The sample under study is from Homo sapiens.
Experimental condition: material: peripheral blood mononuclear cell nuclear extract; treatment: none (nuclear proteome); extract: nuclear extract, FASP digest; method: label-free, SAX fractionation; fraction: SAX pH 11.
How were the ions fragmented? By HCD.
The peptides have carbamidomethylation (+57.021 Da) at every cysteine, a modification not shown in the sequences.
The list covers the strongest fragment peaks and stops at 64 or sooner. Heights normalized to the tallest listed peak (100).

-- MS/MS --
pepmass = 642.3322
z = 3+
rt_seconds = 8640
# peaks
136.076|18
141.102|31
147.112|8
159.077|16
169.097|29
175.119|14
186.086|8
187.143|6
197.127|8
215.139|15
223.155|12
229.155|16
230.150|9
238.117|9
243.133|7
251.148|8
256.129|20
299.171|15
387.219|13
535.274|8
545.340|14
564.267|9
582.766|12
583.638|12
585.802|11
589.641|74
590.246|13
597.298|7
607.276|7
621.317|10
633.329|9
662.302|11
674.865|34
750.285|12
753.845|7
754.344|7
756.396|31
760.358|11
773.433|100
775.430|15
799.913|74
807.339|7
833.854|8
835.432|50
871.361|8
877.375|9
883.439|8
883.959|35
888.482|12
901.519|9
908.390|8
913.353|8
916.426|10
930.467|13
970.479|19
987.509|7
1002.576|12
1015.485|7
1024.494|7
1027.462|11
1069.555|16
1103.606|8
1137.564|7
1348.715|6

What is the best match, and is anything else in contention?
SAPASYGSTTTKPMGLLSR
Match confidence: 99%

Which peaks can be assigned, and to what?
175.119 (y1), 545.340 (y5), 773.433 (y7), 387.219 (y7++), 1002.576 (y9), 1348.715 (y13), 674.865 (y13++), 756.396 (y14++), 799.913 (y15++), 835.432 (y16++), 883.959 (y17++), 589.641 (y17+++), 159.077 (b2), 256.129 (b3), 238.117 (b3-H2O), 141.102 (AP-CO internal), 169.097 (AP internal), 230.150 (TK internal), 136.076 (immonium Y)